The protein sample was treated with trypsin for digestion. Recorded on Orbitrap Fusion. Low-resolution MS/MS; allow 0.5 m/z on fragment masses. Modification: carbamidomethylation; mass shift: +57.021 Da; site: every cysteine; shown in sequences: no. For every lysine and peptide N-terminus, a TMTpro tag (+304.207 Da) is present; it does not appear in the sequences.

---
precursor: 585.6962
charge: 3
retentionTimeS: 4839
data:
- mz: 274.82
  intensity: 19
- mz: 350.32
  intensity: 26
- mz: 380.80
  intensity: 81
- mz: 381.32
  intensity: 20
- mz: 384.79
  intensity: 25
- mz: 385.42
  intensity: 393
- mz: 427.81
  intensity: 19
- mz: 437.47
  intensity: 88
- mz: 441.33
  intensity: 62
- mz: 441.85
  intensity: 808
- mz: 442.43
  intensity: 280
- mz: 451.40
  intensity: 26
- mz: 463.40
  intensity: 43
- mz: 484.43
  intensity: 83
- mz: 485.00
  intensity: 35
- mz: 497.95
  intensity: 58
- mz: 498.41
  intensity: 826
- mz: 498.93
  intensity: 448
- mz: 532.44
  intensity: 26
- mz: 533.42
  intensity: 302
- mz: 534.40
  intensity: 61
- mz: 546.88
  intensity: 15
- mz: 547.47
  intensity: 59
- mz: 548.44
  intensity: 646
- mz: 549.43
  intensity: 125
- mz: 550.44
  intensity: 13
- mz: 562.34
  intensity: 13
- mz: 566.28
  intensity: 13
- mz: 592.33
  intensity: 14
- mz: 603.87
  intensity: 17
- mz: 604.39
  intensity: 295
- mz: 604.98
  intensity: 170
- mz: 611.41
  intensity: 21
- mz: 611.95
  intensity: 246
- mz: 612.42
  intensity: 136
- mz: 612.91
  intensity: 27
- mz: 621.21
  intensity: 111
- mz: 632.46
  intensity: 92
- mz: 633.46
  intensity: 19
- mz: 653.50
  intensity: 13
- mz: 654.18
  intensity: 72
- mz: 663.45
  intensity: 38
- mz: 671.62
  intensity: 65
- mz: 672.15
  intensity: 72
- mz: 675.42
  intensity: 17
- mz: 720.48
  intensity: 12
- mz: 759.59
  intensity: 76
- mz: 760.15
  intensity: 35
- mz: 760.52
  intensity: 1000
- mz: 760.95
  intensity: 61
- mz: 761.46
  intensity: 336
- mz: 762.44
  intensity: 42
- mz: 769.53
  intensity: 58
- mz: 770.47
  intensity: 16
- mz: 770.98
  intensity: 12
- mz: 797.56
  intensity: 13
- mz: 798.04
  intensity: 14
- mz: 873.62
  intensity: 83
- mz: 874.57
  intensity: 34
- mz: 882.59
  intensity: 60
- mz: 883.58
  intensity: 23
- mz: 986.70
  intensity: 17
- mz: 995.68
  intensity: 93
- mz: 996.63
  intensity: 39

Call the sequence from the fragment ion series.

The precursor at m/z 585.6962, charge 3+, has a neutral mass of 1754.067 Da.

y ladder (C-terminus first), start = water + proton (19.018):
y1 451.40: +432.38 = K(+304.21)
y2 548.44: +97.04 = P
y3 663.45: +115.01 = D
y4 760.52: +97.07 = P
y5 873.62: +113.10 = L/I
y6 986.70: +113.08 = L/I
Subtracting the last y ion from MH+: 768.37 = a gap of unknown composition

From a start of one proton (1.007), the b ions read from the N-terminal end:
b2 533.42: +532.41 = possibly D + L/I, or E + V, or M + P, or N + N, after taking off the terminal +304.21
b3 632.46: +99.04 = V
b4 769.53: +137.07 = H
b5 882.59: +113.06 = L/I
b6 995.68: +113.09 = L/I

So far the sequence reads <gap 532.41>VHLLPDPK, with masses in place of the unread parts. L stands for leucine or isoleucine, which have the same mass.

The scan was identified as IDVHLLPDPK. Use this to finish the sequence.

- [+304.2071]-ID: calculated 532.318, observed 532.41
Whole peptide: calculated 1754.059 Da, measured 1754.067.

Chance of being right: 99%
Peak identities:
ion	m/z
y1	451.40
y2	548.44
y3	663.45
y4	760.52
y4++	380.80
y5	873.62
y5++	437.47
y6	986.70
y8++	611.95
b2	533.42
b3	632.46
b4	769.53
b4++	385.42
b5	882.59
b5++	441.85
b6	995.68
b6++	498.41
b8++ or a3	604.39
b2 iso1	534.40
y2 iso1	549.43
b3 iso1	633.46
b4 iso1	770.47
y5 iso1	874.57
b5 iso1	883.58
b6 iso1	996.63